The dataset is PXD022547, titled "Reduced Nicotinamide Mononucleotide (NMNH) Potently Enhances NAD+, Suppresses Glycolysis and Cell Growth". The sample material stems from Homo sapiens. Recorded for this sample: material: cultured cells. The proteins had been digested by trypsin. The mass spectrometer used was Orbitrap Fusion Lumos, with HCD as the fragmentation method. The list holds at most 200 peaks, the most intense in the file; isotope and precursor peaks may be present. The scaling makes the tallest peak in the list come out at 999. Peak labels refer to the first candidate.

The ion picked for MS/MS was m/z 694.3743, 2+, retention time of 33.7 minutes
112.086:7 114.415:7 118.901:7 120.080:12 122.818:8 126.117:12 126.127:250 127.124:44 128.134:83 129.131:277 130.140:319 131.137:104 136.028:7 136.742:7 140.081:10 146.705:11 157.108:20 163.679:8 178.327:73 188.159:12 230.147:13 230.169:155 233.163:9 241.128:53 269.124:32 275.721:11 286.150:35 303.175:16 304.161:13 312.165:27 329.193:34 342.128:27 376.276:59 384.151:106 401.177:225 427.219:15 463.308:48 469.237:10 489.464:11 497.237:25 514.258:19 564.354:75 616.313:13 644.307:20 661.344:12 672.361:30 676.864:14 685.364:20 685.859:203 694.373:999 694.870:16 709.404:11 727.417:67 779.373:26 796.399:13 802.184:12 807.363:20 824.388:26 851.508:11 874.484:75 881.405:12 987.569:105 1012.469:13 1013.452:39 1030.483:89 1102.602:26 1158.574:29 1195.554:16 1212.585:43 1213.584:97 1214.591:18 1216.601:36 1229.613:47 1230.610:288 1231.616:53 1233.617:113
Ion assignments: y1 +K(+229.16) at 376.276, y2 +S at 463.308, y3 +T at 564.354, y4 +Y at 727.417, y5 +F at 874.484, y6 +I at 987.569, y7 +D at 1102.602, b2 +RE at 286.150, b3 +D at 401.177, b4 +I at 514.258, b6 +FY at 824.388, b8 +TS at 1012.469, y4-18 at 709.404, b2-17 at 269.124, b3-17 at 384.151, b4-17 at 497.237, b5-17 at 644.307, b6-17 at 807.363, a6 at 796.399, prec-18^2+ at 685.364, prec-17^2+ at 685.859, prec^2+ at 694.373, imm. R-17 at 112.086, imm. F at 120.080, tag ion at 230.169, tag reporter at 126.117, tag reporter at 126.127, tag reporter at 127.124, tag reporter at 128.134, tag reporter at 129.131, tag reporter at 130.140, tag reporter at 131.137, prec^2+ isotope at 694.870
Proposed peptides:
1) REDIFYTSK(+229.16), confident, 99%
Modified residues: a TMT 6/10/11-plex tag on K9 | Elemental formula: C60[13C]4H99N14[15N]O19 | Monoisotopic mass: 1386.7346 Da | Intensity explained: 71% | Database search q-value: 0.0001 | Observed mass: 1386.734 Da